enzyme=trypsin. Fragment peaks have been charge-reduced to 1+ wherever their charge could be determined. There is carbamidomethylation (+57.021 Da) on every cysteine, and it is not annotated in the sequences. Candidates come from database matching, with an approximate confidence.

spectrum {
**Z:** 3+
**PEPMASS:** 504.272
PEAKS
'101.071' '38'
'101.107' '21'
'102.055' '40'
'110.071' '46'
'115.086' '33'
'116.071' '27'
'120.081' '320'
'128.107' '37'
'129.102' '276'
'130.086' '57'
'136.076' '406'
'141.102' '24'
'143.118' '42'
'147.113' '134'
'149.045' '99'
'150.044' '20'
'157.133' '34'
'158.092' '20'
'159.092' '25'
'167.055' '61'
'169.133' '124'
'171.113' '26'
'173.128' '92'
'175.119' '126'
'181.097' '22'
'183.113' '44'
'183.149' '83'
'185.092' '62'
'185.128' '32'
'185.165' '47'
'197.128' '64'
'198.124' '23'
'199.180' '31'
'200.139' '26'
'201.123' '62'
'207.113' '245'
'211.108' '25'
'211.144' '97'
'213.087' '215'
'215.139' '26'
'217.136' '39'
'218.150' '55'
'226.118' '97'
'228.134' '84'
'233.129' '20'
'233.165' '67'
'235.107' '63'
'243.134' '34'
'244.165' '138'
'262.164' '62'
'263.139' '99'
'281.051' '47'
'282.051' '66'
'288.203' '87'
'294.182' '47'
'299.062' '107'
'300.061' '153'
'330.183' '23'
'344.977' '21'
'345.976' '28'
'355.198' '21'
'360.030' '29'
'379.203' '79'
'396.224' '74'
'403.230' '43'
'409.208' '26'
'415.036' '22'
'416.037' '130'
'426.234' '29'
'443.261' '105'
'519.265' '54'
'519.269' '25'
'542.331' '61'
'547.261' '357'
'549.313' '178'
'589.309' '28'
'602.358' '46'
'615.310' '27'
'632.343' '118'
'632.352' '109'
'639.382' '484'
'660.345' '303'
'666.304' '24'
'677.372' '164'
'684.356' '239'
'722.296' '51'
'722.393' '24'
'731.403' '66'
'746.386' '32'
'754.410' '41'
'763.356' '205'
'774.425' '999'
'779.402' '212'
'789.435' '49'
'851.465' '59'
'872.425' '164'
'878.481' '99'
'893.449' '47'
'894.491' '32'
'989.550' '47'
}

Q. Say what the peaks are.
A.
147.113: y1
244.165: y2
443.261: y4
542.331: y5
639.382: y6
754.410: y7
851.465: y8
426.234: y8 2+
547.261: b4
660.345: b5
379.203: b6 2+
872.425: b7
129.102: y1-H2O
130.086: y1-NH3
355.198: y3-NH3
519.265: a4
632.352: a5
396.224: int. PVAQ
409.208: int. PDPV
101.071: immonium Q
101.107: immonium K
102.055: immonium E
120.081: immonium F

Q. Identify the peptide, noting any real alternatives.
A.
- FRNELPDPVAQPK	99%

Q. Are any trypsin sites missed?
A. Missed sites: 1, after R2.

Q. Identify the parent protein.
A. RNA polymerase II-associated factor 1 homolog (LOC104234834, A0A1U7X7E9, Nicotiana sylvestris), residues 264 to 276; number of other genes with the same peptide: 1.

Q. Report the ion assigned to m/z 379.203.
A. At m/z 379.203 the ion is b6 2+, which denotes the first 6 residues (FRNELP), charge 2+.